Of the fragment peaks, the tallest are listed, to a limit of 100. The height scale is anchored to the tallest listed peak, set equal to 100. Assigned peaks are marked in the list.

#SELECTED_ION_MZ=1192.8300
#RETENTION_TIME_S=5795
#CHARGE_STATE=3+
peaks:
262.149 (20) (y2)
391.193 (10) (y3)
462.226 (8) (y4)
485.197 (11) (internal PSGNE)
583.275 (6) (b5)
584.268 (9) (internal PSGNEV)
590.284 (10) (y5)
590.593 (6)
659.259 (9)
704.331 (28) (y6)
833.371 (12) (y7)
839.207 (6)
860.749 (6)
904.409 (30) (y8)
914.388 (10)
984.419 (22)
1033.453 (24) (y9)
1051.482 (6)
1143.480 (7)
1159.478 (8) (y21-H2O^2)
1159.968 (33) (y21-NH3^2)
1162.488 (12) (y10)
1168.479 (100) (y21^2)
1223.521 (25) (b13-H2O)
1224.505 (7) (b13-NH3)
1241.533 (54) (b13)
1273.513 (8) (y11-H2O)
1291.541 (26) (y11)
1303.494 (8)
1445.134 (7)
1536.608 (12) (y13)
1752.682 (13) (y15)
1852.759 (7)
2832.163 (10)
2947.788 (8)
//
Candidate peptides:
1. QEPEVN[Deamidated]GGSGDAVPSGNEVSENMEEEAENQAESR (0.85)
PTMs: deamidation on N6 | Chemical formula: C140H218N42O66S | Protein match: Nuclear autoantigenic sperm protein (NASP, P49321) | Residues whose order the peaks leave open: Q1-V5, N6-V13, P14-V19, S20-E21, N22-M23, S33-R34

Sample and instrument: The sample derives from Homo sapiens. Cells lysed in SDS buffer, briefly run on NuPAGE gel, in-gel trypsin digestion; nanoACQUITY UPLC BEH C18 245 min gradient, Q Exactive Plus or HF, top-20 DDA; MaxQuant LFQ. Sample conditions: material: cultured cells; medium: RPMI 1640 with 10% fetal calf serum. The peptides come from proteins digested with trypsin. Fragmentation method: HCD.